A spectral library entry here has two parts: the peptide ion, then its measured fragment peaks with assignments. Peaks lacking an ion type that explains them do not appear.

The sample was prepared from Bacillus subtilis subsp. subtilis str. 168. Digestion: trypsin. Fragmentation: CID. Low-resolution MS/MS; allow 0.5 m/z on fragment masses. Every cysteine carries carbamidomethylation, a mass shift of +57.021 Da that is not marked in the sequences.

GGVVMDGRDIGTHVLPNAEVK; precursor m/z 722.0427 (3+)
1) 246.08 / 6 = y(2)
2) 582.91 / 4 = y(11)++
3) 630.33 / 5 = y(12)-H2O++
4) 639.52 / 100 = y(12)++
5) 648.48 / 46 = b(13)++
6) 657.35 / 39 = y(6)
7) 658.39 / 8 = y(6) isotope
8) 684.01 / 10 = y(19)+++
9) 698.00 / 50 = b(14)++
10) 754.51 / 19 = b(15)++
11) 770.45 / 42 = y(7)
12) 771.44 / 12 = y(7) isotope
13) 803.63 / 18 = y(15)++
14) 860.89 / 10 = y(16)++
15) 869.53 / 20 = y(8)
16) 870.58 / 11 = y(8) isotope
17) 887.40 / 50 = b(9)
18) 888.42 / 17 = b(9) isotope
19) 926.70 / 18 = y(17)++
20) 960.22 / 60 = b(19)++
21) 975.95 / 5 = y(18)++
22) 1009.79 / 19 = b(20)++
23) 1057.50 / 4 = b(11)
24) 1158.67 / 9 = b(12)
25) 1159.67 / 4 = b(12) isotope
26) 1507.91 / 5 = b(15)
Estimated confidence: 0.99